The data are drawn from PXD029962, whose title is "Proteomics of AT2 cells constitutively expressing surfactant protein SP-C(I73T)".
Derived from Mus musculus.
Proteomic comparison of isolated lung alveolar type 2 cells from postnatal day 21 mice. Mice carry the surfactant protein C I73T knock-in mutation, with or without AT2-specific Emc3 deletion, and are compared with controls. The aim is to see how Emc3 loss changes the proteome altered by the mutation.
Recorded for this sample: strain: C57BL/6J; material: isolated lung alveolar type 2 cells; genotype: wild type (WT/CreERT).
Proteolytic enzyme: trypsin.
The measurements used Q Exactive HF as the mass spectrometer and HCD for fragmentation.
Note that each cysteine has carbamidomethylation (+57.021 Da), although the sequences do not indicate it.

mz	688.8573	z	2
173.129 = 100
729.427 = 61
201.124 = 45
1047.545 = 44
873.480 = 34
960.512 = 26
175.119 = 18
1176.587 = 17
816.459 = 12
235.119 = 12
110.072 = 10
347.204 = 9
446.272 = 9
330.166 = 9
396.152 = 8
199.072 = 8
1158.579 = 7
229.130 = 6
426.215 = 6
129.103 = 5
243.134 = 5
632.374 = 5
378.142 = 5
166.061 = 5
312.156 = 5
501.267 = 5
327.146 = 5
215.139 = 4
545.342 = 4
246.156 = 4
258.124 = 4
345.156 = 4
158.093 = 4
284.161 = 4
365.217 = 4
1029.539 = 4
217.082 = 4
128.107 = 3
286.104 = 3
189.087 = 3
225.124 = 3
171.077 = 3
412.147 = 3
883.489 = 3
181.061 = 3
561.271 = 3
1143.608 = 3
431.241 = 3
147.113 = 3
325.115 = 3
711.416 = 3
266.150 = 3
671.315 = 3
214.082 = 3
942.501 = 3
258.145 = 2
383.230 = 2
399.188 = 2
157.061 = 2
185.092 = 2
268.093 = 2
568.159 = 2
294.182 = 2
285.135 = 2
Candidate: SLESSGSPSVVTAR, probability 99%
Modifications: none
Molecular formula: C56H97N17O23
Precursor mass error: +4.2 ppm
Matched intensity: 80%
Cleavages seen: 12 of 13
Order not fixed by the main ion series: S1-L2
Fragment matches: y1 175.119, y2 246.156, y3 347.204, y4 446.272, y5 545.342, y6 632.374, y7 729.427, y7^2 365.217, y8 816.459, y9 873.480, y10 960.512, y11 1047.545, y12 1176.587, b2 201.124, b3 330.166, y1-NH3 158.093, y2-NH3 229.130, y7-H2O 711.416, y10-H2O 942.501, y11-H2O 1029.539, y12-H2O 1158.579, b3-H2O 312.156, b4-H2O 399.188, a2 173.129, internal-SP 185.092, internal-ES-CO 189.087, internal-ES-H2O 199.072, internal-LE-CO 215.139, internal-ES 217.082, internal-LE-H2O 225.124, internal-LE 243.134, internal-PSV-H2O 266.150, internal-PSV 284.161, internal-PSVV 383.230